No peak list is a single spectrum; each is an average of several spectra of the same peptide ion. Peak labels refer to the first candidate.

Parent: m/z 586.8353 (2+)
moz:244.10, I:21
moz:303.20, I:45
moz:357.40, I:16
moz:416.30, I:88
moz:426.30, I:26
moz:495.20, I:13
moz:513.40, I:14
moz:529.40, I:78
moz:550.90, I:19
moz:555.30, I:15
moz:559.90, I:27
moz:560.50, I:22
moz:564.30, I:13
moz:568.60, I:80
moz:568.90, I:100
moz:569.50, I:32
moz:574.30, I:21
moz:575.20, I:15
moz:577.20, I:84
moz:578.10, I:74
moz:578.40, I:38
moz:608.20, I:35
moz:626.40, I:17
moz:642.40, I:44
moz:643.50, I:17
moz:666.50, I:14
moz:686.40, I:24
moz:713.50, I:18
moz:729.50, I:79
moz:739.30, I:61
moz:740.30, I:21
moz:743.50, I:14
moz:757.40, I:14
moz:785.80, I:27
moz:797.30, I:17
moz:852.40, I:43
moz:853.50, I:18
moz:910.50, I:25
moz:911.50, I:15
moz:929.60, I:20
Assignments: {"y3": 416.30, "y6": 729.50, "y4": 529.40, "y2": 303.20, "y5": 642.40, "b4-H2O": 426.30, "b2": 244.10, "y8": 929.60, "b6-H2O": 626.40, "y5 M+1": 643.50, "y9-H2O++ or b5-H2O": 513.40, "b7": 757.40}
Peptide matches: {"ENSLSLLIQR": 0.99}
PTMs: none; Monoisotopic mass: 1171.6561 Da; Share of listed intensity explained: 34%; Protein: MAP kinase kinase kinase win1 (win1, O74304); Location: 751-760

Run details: Sample origin: Schizosaccharomyces pombe. The method of fragmentation was CID. The fragment scans are low resolution (about ±0.5 m/z).